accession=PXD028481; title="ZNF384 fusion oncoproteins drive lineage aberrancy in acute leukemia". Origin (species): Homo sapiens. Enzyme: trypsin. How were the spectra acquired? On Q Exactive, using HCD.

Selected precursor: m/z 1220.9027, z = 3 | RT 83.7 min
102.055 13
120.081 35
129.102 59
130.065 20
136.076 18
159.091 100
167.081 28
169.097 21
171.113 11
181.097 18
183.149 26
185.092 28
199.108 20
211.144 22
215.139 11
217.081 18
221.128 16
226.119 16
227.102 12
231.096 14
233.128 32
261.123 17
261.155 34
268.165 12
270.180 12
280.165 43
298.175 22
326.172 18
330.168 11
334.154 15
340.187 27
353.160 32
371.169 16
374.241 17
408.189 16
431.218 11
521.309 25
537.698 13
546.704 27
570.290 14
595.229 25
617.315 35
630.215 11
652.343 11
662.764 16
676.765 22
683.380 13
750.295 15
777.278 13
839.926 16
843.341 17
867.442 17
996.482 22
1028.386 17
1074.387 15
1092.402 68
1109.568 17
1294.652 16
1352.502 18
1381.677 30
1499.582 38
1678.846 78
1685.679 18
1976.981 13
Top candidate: M(+15.99)EESHFNSNPYFWPSIPTVSGQIENTMFINK 0.99
Mods: oxidation on M1 | Formula: C165H238N40O51S2 | Theoretical neutral mass: 3659.6701 Da | Intensity explained: 80% | Cleavages seen: 17 of 30 | From protein: Zinc finger protein 384 (ZNF384, Q8TF68) | Position in protein: 1-31 | Protein's organism: Homo sapiens | Precursor neutral mass: 3659.686 Da | Stretches of unproven order: M1-H5, N7-N9, P14-I16, P17-V19, G21-Q22, N25-T26, N30-K31
Matched peaks: 102.06: Imm-E, 120.08: Imm-F, 129.10: y1-H2O, 136.08: Imm-Y, 159.09: Imm-W, 167.08: int PS-H2O, 171.11: int PT-CO, 181.10: int PT-H2O, 183.15: int IP-CO, 185.09: int PS, 199.11: int PT, 211.14: int IP, 217.08: int ES, 233.13: int PY-CO, 261.12: int PY, 261.16: y2, 280.17: int PSI-H2O, 298.18: int PSI, 334.15: int FW, 353.16: int WPS-H2O, 371.17: int WPS, 374.24: y3, 408.19: int PYF, 521.31: y4, 537.70: b9-H2O²⁺, 546.70: b9²⁺, 570.29: int PTVSGQ, 595.23: b10²⁺, 630.22: b5, 652.34: y5, 676.77: b11²⁺, 750.30: b12²⁺, 777.28: b6, 839.93: y15²⁺, 843.34: b13²⁺, 867.44: y7, 996.48: y8, 1074.39: b9-H2O, 1092.40: b9, 1109.57: y9, 1294.65: y11, 1352.50: b11, 1381.68: y12, 1499.58: b12, 1678.85: y15, 1685.68: b13